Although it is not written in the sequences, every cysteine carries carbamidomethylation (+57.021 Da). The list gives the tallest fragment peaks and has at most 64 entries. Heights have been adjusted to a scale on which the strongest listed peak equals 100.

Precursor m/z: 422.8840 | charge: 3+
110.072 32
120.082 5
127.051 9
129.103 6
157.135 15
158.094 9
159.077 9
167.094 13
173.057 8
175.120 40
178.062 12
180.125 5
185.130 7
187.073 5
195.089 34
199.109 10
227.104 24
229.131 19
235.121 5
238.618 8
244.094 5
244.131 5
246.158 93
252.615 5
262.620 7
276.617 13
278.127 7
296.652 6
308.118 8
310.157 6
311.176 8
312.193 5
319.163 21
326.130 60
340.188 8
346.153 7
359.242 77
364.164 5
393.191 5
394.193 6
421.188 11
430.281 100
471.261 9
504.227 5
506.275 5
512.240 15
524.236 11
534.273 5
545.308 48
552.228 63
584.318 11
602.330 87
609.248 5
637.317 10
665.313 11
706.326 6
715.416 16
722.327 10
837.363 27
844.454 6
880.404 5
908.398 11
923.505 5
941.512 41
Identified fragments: 110.072 immonium H; 157.135 int. AI-CO; 158.094 y1-NH3; 159.077 int. DA-CO; 167.094 int. GH-CO; 173.057 int. GD; 175.120 y1; 180.125 y3^2; 185.130 int. AI; 187.073 int. DA; 195.089 int. GH; 199.109 int. PE-CO; 227.104 int. PE; 229.131 y2-NH3; 235.121 int. HP; 244.094 int. GDA; 246.158 y2; 276.617 b5^2; 308.118 b3-H2O; 326.130 b3; 340.188 int. PEI; 346.153 int. HPE-H2O; 359.242 y3; 364.164 int. HPE; 421.188 int. GHPE; 430.281 y4; 471.261 y9^2; 512.240 int. PEIGD; 524.236 a5; 545.308 y5; 552.228 b5; 584.318 y6-H2O; 602.330 y6; 637.317 a6; 665.313 b6; 715.416 y7; 837.363 b8; 844.454 y8; 880.404 a9; 908.398 b9; 923.505 y9-H2O; 941.512 y9
Candidate: MGHPEIGDAIAR
Estimated confidence: confident, 99%
PTMs: none; Elemental formula: C53H87N17O17S; Monoisotopic mass: 1265.6187 Da; Matched intensity: 86%

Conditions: The sample derives from Homo sapiens. Dissociation method: HCD.